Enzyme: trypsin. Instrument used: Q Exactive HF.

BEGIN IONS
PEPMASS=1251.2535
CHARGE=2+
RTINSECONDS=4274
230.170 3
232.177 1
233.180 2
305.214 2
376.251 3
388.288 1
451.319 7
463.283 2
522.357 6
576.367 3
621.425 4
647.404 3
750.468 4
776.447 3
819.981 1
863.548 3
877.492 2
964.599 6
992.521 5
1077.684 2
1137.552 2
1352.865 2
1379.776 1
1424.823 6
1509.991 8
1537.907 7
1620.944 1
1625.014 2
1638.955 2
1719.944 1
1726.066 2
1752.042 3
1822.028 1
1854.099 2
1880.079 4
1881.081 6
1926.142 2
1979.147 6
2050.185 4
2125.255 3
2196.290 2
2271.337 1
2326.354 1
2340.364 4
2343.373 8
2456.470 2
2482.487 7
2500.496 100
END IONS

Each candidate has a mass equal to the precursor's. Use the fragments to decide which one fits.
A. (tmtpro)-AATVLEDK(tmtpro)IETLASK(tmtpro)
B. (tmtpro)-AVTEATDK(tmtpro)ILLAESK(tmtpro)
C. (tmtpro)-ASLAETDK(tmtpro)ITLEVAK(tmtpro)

C, (tmtpro)-ASLAETDK(tmtpro)ITLEVAK(tmtpro).

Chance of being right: 99%
Fragment ions: 305.214 is intact tag, 376.251 is b1+, 451.319 is y1+, 463.283 is b2+, 522.357 is y2+, 576.367 is b3+, 621.425 is y3+, 647.404 is b4+, 750.468 is y4+, 776.447 is b5+, 819.981 is b10++, 863.548 is y5+, 877.492 is b6+, 964.599 is y6+, 992.521 is b7+, 1077.684 is y7+, 1424.823 is b8+, 1509.991 is y8+, 1537.907 is b9+, 1620.944 is b10-H2O+, 1625.014 is y9+, 1638.955 is b10+, 1726.066 is y10+, 1752.042 is b11+, 1881.081 is b12+, 1926.142 is y12+